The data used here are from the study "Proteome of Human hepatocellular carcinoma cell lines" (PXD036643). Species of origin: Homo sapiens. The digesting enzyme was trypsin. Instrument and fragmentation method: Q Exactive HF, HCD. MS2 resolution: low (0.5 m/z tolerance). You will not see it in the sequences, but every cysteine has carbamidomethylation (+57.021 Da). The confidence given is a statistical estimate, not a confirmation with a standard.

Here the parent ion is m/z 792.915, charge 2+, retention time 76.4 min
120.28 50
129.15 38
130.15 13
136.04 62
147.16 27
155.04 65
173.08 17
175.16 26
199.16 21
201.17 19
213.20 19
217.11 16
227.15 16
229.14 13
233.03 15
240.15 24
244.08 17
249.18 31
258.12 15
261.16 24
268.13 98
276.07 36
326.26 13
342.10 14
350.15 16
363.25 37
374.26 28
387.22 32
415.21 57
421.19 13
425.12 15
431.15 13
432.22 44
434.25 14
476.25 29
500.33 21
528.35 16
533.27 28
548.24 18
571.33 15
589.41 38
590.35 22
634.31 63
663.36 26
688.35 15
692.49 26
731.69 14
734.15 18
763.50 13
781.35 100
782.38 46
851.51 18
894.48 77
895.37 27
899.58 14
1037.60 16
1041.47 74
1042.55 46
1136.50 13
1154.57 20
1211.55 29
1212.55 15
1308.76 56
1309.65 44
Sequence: LYPGLFLFTTPCR (99%)
Intensity explained: 50%
Bonds covered: 10 of 12
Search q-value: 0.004
Specificity: one end was not made by the enzyme
Residues the ladder does not order: L1-Y2, P11-C12
Matched peaks: immonium F 120.28, immonium Y 136.04, y1 175.16, a2 249.18, b3 374.26, y3-NH3 415.21, b4 431.15, y3 432.22, y4 533.27, y5 634.31, a6 663.36, y6 781.35, y6+i 782.38, y7 894.48, y7+i 895.37, y8 1041.47, y8+i 1042.55, y9 1154.57, y10 1211.55, y10+i 1212.55, y11 1308.76, y11+i 1309.65